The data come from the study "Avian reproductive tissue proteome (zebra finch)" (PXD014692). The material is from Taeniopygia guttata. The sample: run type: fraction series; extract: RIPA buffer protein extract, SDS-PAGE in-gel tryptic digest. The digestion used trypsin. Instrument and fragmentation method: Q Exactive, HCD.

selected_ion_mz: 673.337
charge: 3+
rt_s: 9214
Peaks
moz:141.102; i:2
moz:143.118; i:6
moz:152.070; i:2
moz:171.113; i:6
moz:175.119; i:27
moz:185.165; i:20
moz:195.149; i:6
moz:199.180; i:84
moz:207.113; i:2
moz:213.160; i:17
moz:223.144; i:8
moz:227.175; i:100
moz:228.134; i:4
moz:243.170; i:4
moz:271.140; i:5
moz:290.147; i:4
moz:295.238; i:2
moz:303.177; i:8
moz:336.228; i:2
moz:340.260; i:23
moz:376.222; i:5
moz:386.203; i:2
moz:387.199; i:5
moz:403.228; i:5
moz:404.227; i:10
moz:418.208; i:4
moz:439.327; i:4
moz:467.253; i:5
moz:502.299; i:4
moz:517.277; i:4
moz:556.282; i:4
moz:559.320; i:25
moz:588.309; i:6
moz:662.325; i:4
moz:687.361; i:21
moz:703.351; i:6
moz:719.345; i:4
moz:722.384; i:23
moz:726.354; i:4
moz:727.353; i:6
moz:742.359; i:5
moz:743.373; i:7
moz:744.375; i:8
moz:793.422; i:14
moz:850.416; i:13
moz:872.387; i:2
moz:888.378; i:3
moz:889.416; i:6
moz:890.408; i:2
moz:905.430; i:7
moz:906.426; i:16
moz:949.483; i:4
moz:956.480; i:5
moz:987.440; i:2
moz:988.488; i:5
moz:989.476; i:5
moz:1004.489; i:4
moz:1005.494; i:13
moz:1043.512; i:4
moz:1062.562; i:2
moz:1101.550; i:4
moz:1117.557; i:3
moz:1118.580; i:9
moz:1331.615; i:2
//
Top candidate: VAGAAFAVGSGSSYAYGVLDR
Confidence: high, 99%
Mods: none
Elemental formula: C90H136N24O29
Calculated mass: 2016.9905 Da
Cleavages seen: 14 of 20
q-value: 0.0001
Order not shown by the fragments: V1-A2, A4-F6, G9-S12
Ions assigned: {"a2": 143.118, "b2": 171.113, "y1": 175.119, "b3": 228.134, "internal AGAA": 271.140, "y2": 290.147, "y3-17": 386.203, "y3": 403.228, "y4": 502.299, "b6": 517.277, "y5": 559.320, "b7": 588.309, "y6": 722.384, "y15-18^2": 742.359, "y7": 793.422, "y8": 956.480, "y9": 1043.512, "y13": 1331.615}